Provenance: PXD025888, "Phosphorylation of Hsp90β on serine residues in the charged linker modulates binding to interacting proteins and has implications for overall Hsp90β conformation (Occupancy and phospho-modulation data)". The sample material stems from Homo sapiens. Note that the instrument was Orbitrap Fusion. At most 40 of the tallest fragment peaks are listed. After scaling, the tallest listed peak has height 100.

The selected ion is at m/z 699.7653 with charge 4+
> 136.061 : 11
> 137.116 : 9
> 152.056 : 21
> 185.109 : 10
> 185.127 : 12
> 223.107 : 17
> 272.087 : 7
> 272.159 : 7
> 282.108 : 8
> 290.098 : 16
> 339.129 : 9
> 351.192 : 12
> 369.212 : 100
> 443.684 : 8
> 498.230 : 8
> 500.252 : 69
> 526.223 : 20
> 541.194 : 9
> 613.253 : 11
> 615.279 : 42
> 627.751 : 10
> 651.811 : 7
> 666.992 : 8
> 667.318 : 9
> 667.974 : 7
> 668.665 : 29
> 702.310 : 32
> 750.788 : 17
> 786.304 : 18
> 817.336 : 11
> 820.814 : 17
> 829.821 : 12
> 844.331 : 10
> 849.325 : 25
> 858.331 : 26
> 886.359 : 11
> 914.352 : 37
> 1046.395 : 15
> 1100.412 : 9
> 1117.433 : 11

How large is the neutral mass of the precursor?
Taking the proton mass 1.00728 off the m/z and then multiplying by 4 gives 2795.032 Da.

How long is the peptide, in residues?
27 residues in total.

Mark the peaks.
185.13 -> y1 +R(+10.01); 272.16 -> y2 +S; 369.21 -> y3 +P; 185.11 -> y3++; 500.25 -> y4 +M; 615.28 -> y5 +D; 702.31 -> y6 +S; 817.34 -> y7 +D; 541.19 -> y9++ +PS(+79.97); 290.10 -> b3 +SSD; 526.22 -> b5 +VH; 613.25 -> b6 +S; 1046.40 -> b11; 1117.43 -> b12 +A; 627.75 -> b13++ +H; 750.79 -> b15++ +MD; 786.30 -> b16++ +A; 829.82 -> b17++ +S; 858.33 -> b18++ +G; 886.36 -> y8-H3PO4; 443.68 -> y8-H3PO4++; 272.09 -> b3-H2O; 820.81 -> b17-H2O++; 849.33 -> b18-H2O++; 498.23 -> a5

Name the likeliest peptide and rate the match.
SSDVHSSGSSDAHMDASGPS(+79.97)DSDMPSR(+10.01) [0.95]

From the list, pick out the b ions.
b3, b5, b6, b11, b12, b13, b15, b16, b17 and b18.

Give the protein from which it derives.
U2 snRNP-associated SURP motif-containing protein (U2SURP, O15042), residues 18 to 44.

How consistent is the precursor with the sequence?
Expected m/z 699.7651; deviation +0.3 ppm.

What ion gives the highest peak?
Identity of m/z 369.212: y3 - the last 3 residues (PSR), charge 1+.